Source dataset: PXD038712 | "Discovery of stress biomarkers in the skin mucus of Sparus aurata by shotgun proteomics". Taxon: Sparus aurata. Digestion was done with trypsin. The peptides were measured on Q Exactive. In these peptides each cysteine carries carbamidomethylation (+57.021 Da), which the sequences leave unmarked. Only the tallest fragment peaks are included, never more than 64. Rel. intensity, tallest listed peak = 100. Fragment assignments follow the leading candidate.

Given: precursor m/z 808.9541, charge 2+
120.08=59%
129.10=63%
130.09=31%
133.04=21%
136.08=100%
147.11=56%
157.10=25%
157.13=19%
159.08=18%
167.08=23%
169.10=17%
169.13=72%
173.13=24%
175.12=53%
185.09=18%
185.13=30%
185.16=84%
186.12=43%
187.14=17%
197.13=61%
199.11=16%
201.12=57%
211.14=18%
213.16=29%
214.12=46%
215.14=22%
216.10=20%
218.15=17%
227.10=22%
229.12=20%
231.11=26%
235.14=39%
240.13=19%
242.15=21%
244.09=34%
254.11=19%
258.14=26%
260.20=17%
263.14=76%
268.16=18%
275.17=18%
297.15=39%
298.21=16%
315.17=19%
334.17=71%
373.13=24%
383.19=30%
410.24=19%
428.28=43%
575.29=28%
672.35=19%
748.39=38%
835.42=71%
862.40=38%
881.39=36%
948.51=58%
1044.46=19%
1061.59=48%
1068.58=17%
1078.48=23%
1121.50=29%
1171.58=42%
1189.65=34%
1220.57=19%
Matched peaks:
* 175.12 = y1 +R
* 748.39 = y8
* 835.42 = y9 +S
* 948.51 = y10 +L
* 1061.59 = y11 +L
* 1189.65 = y12 +Q
* 214.12 = b2 +NV
* 315.17 = b3 +T
* 297.15 = b3-H2O
* 410.24 = b4-H2O
* 186.12 = a2
* 216.10 = int(AGS)
* 240.13 = int(LSG-H2O)
* 258.14 = int(LSG)
Rank 1: NVTLQLLSGTAGSSLR
How sure: 0.99
Modified residues: none; Precursor error: +2.7 ppm; Explained intensity: 24%; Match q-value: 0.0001; Source protein: peptidylprolyl isomerase (FKBP15, A0A671YV90); Protein's organism: Sparus aurata; Stretches of unproven order: N1-V2, G9-L15